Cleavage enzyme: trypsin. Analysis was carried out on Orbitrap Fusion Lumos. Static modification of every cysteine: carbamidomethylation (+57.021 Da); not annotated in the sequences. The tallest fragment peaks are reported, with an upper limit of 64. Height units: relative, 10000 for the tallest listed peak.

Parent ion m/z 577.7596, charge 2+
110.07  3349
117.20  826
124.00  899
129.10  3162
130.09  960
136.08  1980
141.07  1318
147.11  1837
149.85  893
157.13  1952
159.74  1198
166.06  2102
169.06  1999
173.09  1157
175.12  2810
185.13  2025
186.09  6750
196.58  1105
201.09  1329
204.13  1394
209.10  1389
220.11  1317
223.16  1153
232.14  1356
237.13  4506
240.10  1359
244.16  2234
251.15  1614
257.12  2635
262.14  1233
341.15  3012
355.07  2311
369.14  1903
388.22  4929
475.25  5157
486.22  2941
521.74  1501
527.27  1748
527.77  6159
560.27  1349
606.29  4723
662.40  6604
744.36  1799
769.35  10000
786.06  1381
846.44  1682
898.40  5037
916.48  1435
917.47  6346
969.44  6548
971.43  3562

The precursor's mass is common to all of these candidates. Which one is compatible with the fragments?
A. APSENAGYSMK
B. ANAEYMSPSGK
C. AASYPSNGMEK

The answer is B, ANAEYMSPSGK.

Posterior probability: 99%
What each peak is: [(147.11, "y1"), (204.13, "y2"), (388.22, "y4"), (475.25, "y5"), (606.29, "y6"), (769.35, "y7"), (898.40, "y8"), (969.44, "y9"), (186.09, "b2"), (257.12, "b3"), (129.10, "y1-H2O"), (130.09, "y1-NH3"), (169.06, "b2-NH3"), (240.10, "b3-NH3"), (369.14, "b4-NH3"), (173.09, "int(AE-CO)"), (201.09, "int(AE)"), (136.08, "Y immonium")]